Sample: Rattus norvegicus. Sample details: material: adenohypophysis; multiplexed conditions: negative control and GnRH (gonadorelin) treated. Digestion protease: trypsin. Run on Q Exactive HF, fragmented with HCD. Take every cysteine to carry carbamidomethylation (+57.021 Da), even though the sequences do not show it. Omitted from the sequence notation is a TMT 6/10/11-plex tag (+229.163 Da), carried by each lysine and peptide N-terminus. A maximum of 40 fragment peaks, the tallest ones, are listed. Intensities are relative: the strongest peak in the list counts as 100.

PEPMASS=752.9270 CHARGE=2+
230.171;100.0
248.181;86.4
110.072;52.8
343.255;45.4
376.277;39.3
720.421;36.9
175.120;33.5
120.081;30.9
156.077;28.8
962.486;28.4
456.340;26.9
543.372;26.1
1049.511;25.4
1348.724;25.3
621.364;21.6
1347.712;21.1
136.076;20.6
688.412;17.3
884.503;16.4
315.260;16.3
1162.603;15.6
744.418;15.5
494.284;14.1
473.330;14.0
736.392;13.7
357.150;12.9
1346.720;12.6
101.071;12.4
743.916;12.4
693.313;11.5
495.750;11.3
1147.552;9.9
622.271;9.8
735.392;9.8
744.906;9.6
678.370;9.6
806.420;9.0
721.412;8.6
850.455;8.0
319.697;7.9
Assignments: 376.277 [y1 +K]; 621.364 [y3 +MN]; 736.392 [y4 +D]; 962.486 [y6 +PE]; 1049.511 [y7 +S]; 1162.603 [y8 +L]; 343.255 [b1 +L]; 456.340 [b2 +L]; 543.372 [b3 +S]; 884.503 [b6 +PED]; 315.260 [a1]; 743.916 [prec-H2O^2]; 744.418 [prec-NH3^2]; 230.171 [whole tag]
Call: LLSPEDMNK [99%]
Precursor error: +1.5 ppm; Matched intensity: 43%; Bond coverage: 6 of 8; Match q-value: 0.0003; Source protein: Zinc finger protein 618 (Zfp618, A0ABK0LRP2); Protein positions: 951-959; Measured neutral mass: 1503.839 Da; Residues whose order the peaks leave open: P4-E5, M7-N8